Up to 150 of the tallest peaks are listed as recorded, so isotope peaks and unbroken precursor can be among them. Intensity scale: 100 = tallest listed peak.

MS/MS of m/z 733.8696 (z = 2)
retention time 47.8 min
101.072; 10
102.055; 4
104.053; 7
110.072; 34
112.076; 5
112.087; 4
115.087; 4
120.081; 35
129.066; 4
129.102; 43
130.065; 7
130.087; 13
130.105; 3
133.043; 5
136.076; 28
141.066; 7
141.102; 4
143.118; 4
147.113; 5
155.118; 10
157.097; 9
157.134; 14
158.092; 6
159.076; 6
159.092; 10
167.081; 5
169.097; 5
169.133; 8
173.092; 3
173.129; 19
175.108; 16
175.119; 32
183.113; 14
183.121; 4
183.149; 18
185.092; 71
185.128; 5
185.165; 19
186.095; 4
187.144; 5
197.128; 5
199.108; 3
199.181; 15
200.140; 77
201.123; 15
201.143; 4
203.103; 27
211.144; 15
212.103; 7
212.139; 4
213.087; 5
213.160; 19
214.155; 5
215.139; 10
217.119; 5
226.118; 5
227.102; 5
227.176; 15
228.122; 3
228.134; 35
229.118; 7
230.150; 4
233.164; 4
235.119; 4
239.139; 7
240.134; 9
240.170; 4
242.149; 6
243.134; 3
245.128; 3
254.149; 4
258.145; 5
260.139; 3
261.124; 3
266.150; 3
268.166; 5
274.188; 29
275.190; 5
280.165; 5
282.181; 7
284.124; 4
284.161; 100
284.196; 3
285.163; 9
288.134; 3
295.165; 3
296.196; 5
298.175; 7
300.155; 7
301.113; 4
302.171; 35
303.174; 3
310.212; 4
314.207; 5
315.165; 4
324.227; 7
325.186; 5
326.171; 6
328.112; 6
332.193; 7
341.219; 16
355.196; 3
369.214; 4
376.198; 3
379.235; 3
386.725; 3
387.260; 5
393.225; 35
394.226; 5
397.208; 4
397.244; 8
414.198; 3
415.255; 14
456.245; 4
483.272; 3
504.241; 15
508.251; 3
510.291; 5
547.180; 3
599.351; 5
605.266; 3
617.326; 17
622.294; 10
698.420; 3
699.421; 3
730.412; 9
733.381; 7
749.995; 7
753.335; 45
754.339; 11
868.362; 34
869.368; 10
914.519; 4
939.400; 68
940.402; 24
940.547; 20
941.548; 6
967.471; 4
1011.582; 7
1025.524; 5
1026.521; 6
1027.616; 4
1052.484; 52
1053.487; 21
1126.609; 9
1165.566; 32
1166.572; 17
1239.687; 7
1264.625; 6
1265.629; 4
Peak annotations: 175.119 = y1 +R, 393.225 = y3 +FA, 508.251 = y4 +D, 622.294 = y5 +N, 753.335 = y6 +M, 868.362 = y7 +D, 939.400 = y8 +A, 1052.484 = y9 +L, 1165.566 = y10 +L, 1264.625 = y11 +V, 203.103 = b2 +TT, 302.171 = b3 +V, 415.255 = b4 +L, 158.092 = y1-NH3, 376.198 = y3-NH3, 605.266 = y5-NH3, 185.092 = b2-H2O, 284.161 = b3-H2O, 397.244 = b4-H2O, 175.108 = a2, 387.260 = a4, 157.134 = int(LA-CO), 173.129 = int(TV-CO), 183.113 = int(TV-H2O), 185.128 = int(LA), 185.165 = int(VL-CO), 199.181 = int(LL-CO), 201.123 = int(TV), 213.160 = int(VL), 227.176 = int(LL), 296.196 = int(TVL-H2O), 300.155 = int(LAD), 314.207 = int(TVL), 104.053 = Imm-M, 112.087 = Imm-R-NH3, 120.081 = Imm-F, 186.095 = b2-H2O isotope, 285.163 = b3-H2O isotope, 303.174 = b3 isotope, 394.226 = y3 isotope, 754.339 = y6 isotope, 869.368 = y7 isotope, 940.402 = y8 isotope, 1053.487 = y9 isotope, 1166.572 = y10 isotope, 1265.629 = y11 isotope
Sequences that fit:
1) TTVLLADMNDFAR - 0.99
Precursor mass error: +0.8 ppm | Explained intensity: 53%
Likely also present: NLLDAPIIIGDNAK (2+, m/z 733.91): 147.113 = y1, 228.134 = b2, 332.193 = y3, 341.219 = b3, 456.245 = b4, 504.241 = y5, 617.326 = y6, 730.412 = y7, 940.547 = y9, 1011.582 = y10, 1126.609 = y11, 1239.687 = y12

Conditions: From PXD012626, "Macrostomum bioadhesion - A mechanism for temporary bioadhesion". Source species: Macrostomum lignano. Sample conditions: strain: DV1. The peptides come from proteins digested with trypsin. Acquisition: HCD on Q Exactive.